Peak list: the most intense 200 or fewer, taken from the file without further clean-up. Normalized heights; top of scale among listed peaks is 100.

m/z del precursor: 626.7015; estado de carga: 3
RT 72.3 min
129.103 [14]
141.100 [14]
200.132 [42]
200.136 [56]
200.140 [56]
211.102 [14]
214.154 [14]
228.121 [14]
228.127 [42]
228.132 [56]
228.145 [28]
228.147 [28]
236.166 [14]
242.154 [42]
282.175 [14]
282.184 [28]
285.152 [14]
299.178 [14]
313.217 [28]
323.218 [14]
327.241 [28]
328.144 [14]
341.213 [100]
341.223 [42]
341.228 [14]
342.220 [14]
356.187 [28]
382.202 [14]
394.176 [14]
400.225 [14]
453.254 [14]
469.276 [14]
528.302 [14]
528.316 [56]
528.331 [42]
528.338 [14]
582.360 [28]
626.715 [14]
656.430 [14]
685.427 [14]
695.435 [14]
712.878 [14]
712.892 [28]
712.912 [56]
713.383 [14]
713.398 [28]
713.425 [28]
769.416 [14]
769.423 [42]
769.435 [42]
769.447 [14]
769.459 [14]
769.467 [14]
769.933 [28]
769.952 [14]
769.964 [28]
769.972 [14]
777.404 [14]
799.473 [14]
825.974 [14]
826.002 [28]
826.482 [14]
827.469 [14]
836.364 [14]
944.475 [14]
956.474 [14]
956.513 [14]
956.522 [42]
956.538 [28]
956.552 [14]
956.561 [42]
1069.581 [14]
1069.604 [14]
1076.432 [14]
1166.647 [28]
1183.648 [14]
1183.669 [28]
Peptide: NLLIGAINIENGKPNAVK
Confidence in the match: high, 99%
Intensity explained: 28% | Cleavages seen: 10 of 17 | Protein: Aconitate hydratase, mitochondrial (CHLRE_01g042750v5, A0A2K3E7I5) | Taxon: Chlamydomonas reinhardtii | Residues the ladder does not order: N1-L2, G5-A6, G12-K13, P14-K18
Ions assigned:
ion	m/z
y5	528.316
y7	713.425
y8	827.469
y9	956.513
y10	1069.604
y11	1183.648
y14^2+	712.892
y15^2+	769.435
y16^2+	825.974
b2	228.132
b3	341.223
b6	582.360
b7	695.435
y1-H2O	129.103
a2	200.140
a3	313.217
int(NAV)	285.152
y14^2+ M+1	713.398
y16^2+ M+1	826.482

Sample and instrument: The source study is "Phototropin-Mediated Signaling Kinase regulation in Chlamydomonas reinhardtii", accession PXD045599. Source species: Chlamydomonas reinhardtii. Proteolysis: trypsin. Source instrument: TripleTOF 5600.